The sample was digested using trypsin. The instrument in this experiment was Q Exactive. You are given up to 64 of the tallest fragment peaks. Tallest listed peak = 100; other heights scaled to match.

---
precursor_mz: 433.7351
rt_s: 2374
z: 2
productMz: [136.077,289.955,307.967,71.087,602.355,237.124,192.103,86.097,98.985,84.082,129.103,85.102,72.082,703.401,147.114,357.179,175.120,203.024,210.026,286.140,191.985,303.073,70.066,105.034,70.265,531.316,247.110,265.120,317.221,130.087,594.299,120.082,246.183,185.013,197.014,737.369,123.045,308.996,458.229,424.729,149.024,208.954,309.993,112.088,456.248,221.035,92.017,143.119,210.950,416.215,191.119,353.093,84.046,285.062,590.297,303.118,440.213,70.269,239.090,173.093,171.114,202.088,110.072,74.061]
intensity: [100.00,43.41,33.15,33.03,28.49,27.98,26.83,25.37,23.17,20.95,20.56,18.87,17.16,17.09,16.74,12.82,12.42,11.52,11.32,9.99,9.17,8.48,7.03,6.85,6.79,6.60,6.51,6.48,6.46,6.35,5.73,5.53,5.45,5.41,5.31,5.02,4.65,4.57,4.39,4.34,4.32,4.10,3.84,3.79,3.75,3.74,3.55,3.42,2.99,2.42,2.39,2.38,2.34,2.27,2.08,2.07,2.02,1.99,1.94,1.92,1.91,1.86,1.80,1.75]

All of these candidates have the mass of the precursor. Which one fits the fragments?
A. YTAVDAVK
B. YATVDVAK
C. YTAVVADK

YTAVDAVK, listed as A. b and y ion matches: 7 for A, 4 for B and 5 for C.

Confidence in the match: 0.99
Annotated peaks:
72.082,imm. V
74.061,imm. T
84.082,imm. K-NH3
129.103,y1-H2O
130.087,y1-NH3
136.077,imm. Y
147.114,y1
237.124,a2
246.183,y2
247.110,b2-H2O
265.120,b2
286.140,internal AVD
317.221,y3
357.179,internal AVDA
424.729,p-H2O 2+
531.316,y5
602.355,y6
703.401,y7